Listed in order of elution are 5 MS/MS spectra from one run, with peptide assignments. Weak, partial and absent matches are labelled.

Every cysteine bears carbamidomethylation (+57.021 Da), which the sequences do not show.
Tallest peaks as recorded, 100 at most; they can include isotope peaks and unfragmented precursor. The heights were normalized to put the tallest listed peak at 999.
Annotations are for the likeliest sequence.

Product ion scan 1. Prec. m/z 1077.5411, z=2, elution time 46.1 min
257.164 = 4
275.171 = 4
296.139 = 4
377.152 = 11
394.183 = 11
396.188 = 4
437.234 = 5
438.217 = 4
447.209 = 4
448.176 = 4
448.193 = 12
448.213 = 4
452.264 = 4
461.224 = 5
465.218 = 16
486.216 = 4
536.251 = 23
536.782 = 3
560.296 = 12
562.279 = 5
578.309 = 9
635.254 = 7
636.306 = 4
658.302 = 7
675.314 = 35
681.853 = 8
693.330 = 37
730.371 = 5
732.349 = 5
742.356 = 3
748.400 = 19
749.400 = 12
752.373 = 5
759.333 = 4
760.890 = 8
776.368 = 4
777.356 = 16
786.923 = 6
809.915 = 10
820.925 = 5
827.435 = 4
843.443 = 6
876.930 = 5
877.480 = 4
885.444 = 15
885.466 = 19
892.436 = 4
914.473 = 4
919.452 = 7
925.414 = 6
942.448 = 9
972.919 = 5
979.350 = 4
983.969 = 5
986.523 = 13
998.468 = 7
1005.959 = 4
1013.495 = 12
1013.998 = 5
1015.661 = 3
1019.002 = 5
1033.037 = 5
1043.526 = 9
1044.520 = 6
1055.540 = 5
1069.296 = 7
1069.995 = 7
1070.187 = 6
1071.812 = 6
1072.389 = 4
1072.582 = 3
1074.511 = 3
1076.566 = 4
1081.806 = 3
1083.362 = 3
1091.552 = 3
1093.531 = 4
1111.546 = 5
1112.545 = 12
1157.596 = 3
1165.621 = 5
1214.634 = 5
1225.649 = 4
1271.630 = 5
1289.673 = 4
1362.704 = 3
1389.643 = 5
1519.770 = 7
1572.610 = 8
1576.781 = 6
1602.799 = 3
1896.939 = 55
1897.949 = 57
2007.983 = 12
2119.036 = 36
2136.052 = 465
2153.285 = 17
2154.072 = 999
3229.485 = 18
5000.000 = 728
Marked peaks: y2 = 275.171, y4 = 536.251, y6 = 748.400, y7 = 885.466, y8 = 986.523, y9 = 1043.526, y14 = 1576.781, y18²⁺ = 1013.495, b3 = 394.183, b4 = 465.218, b5 = 578.309, b6 = 693.330, b9 = 998.468, b10 = 1111.546, b14 = 1519.770, b15²⁺ = 809.915, b18 = 2007.983, b3-NH3 = 377.152, b4-H2O = 447.209, b4-NH3 = 448.193, b5-H2O = 560.296, b6-H2O = 675.314, b7-H2O = 776.368, b7-NH3 = 777.356, b10-H2O = 1093.531, b13-NH3 = 1389.643, p = 2154.072, y6+i = 749.400, y18²⁺+i = 1013.998
Call: QQHAIDTFGIGTHLVTCQK
Certainty: 90%
Competing matches: n/a
Chemical formula: C93H148N28O29S; Calculated mass: 2153.0688 Da; Intensity explained: 44%; Neutral mass: 2153.068 Da

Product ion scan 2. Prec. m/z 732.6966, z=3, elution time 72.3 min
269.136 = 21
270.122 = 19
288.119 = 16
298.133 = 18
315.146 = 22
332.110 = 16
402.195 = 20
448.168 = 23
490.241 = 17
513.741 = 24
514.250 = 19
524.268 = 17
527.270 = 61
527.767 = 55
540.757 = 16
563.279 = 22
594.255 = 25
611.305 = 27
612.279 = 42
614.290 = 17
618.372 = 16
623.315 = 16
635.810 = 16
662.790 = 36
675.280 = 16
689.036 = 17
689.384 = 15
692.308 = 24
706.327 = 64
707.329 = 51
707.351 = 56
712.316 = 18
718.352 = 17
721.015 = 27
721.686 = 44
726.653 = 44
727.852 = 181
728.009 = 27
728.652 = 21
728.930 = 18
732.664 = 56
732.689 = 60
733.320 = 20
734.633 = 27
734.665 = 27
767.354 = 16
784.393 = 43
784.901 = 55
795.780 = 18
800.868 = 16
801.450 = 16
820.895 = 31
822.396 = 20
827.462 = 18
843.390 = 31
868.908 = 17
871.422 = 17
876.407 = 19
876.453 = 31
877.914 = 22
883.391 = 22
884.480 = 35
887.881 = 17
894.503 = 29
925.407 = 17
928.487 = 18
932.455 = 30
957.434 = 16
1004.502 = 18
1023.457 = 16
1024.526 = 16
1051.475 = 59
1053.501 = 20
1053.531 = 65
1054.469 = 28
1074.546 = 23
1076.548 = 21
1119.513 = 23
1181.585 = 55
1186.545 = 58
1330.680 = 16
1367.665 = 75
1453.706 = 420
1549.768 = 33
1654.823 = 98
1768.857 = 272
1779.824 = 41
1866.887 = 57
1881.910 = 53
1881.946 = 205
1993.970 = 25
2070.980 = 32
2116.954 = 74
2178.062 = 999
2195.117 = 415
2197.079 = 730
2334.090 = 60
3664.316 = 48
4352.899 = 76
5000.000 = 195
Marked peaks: y6 = 706.327, y7 = 843.390, y9 = 1053.531, y9²⁺ = 527.270, y10 = 1181.585, y11 = 1367.665, y12²⁺ = 727.852, y13²⁺ = 784.393, y14 = 1654.823, y15 = 1768.857, y16 = 1881.946, b2 = 315.146, y5-H2O²⁺ = 288.119, y13-H2O = 1549.768, b4-H2O = 524.268, b5-NH3 = 612.279, y9²⁺+i = 527.767, y6+i = 707.329, y13²⁺+i = 784.901
Call: QWINSLSWQPLHLNGSCR
Certainty: 99%
Competing matches: n/a
Chemical formula: C97H146N30O27S; Calculated mass: 2195.0694 Da; Intensity explained: 23%; Neutral mass: 2195.068 Da

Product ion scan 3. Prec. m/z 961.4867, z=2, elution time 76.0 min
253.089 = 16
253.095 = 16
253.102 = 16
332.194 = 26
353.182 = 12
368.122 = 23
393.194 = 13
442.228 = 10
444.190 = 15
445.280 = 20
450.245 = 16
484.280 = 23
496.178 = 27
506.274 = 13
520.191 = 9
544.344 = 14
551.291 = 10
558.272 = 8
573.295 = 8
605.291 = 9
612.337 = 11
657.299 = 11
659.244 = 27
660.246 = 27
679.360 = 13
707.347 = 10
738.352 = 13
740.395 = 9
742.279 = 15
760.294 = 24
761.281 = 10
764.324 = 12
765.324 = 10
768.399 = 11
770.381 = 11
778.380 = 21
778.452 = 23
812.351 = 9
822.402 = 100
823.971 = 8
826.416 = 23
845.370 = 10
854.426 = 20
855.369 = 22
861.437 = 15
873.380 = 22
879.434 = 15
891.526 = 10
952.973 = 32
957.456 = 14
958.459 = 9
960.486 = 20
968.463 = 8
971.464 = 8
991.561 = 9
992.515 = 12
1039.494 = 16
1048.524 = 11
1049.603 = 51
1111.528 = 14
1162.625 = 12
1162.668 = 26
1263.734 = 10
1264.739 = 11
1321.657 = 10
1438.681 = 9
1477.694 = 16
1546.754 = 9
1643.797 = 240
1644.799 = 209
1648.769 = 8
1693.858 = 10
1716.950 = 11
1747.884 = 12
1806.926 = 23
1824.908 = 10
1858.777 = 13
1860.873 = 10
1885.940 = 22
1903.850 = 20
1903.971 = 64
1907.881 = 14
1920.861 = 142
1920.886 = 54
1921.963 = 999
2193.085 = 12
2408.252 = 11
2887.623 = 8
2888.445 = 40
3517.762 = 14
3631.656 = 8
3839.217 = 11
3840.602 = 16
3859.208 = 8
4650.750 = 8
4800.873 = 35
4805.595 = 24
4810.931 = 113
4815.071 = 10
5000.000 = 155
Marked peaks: y3 = 332.194, y4 = 445.280, y5 = 544.344, y7 = 778.452, y8 = 891.526, y10 = 1049.603, y11 = 1162.668, y12 = 1263.734, y16 = 1806.926, b2 = 253.095, b3 = 368.122, b4 = 496.178, b5 = 659.244, b6 = 760.294, b7 = 873.380, b13 = 1477.694, b6-H2O = 742.279, b7-H2O = 855.369, b16-H2O²⁺ = 879.434, p-NH3²⁺ = 952.973, p = 1921.963, y12+i = 1264.739
Call: DHDQYTLGTLSFVIGQK
Certainty: 90%
Competing matches: n/a
Chemical formula: C86H132N22O28; Calculated mass: 1920.9581 Da; Intensity explained: 42%; Neutral mass: 1920.959 Da

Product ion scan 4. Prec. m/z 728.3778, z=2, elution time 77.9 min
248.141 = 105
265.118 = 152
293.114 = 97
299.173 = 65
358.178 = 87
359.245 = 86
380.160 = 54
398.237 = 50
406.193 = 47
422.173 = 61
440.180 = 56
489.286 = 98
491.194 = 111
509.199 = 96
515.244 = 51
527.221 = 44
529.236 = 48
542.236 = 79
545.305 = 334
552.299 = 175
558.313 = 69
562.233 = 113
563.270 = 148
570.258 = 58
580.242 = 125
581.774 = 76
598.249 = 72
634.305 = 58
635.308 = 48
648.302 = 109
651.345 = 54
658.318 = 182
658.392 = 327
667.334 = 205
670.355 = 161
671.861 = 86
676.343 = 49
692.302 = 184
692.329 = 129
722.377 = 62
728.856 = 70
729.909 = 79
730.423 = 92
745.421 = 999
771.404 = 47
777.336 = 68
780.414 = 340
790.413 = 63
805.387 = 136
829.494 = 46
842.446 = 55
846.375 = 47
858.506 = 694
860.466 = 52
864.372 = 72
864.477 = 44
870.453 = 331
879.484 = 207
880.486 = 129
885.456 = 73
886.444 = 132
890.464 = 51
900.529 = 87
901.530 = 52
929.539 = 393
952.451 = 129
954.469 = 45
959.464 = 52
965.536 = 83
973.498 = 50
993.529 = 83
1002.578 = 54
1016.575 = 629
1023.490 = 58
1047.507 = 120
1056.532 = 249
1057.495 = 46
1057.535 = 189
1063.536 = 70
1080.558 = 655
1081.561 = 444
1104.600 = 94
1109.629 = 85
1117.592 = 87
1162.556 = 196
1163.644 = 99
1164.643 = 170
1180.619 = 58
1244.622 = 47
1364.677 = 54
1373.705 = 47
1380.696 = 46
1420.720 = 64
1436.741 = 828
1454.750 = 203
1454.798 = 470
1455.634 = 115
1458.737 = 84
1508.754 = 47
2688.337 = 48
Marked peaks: y3 = 359.245, y5 = 545.305, y6 = 658.392, y7 = 745.421, y8 = 858.506, y9 = 929.539, y10 = 1016.575, y11 = 1163.644, b2 = 293.114, b3 = 440.180, b4 = 527.221, b5 = 598.249, b3-H2O = 422.173, b4-H2O = 509.199, b5-H2O = 580.242, a2 = 265.118, a5 = 570.258
Call: EYFSAISLADIAR
Certainty: 99%
Competing matches: n/a
Chemical formula: C66H102N16O21; Calculated mass: 1454.7405 Da; Intensity explained: 30%; Neutral mass: 1454.741 Da

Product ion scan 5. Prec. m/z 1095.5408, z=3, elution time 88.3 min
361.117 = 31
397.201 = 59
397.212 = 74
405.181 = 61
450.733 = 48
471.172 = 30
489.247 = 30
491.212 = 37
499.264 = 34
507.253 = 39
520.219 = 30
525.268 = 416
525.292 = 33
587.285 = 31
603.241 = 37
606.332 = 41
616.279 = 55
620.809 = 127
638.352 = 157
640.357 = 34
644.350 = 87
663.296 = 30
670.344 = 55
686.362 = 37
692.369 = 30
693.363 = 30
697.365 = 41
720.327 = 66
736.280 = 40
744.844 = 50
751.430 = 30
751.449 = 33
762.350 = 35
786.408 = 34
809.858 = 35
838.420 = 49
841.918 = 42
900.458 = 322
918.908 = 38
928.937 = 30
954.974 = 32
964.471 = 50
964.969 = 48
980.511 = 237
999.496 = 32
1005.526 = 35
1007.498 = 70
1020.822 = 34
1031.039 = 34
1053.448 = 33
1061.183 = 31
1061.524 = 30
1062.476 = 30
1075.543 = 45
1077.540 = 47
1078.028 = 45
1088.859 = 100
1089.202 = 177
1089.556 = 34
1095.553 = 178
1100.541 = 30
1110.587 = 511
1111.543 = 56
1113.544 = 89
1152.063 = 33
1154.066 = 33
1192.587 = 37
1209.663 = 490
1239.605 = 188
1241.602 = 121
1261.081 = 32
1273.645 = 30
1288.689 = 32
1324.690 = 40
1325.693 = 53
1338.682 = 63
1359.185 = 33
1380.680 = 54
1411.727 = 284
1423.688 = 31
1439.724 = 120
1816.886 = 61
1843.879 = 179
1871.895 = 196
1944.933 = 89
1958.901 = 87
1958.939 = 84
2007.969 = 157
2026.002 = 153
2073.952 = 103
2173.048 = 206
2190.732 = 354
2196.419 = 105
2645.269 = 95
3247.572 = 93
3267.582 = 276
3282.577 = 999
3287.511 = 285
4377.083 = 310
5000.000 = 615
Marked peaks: y3 = 397.212, y4 = 525.268, y5 = 638.352, y6 = 751.430, y8 = 980.511, y9 = 1111.543, y10 = 1239.605, y11 = 1338.682, b7 = 786.408, b8 = 900.458, b10 = 1110.587, b11 = 1209.663, b12 = 1324.690, b13 = 1411.727, y4-H2O = 507.253, y16-NH3²⁺ = 928.937, MND internal = 361.117, b12+i = 1325.693
Call: FPQIAQTNPIVDSP[Oxidation]DGYSVQMNDLIQYSK
Certainty: 70%
Competing matches: FPQIAQTNPIVDSPDGYSVQM[Oxidation]NDLIQYSK - 25%
Neutral mass: 3283.601 Da

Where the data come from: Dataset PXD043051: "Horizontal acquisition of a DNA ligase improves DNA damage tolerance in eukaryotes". Sampled organism(s): Adineta vaga. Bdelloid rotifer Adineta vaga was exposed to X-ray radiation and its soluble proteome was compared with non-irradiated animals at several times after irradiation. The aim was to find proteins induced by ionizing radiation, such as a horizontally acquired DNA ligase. Recorded for this sample: material: whole animal soluble protein extract. Digested with trypsin. MS instrument: timsTOF Pro.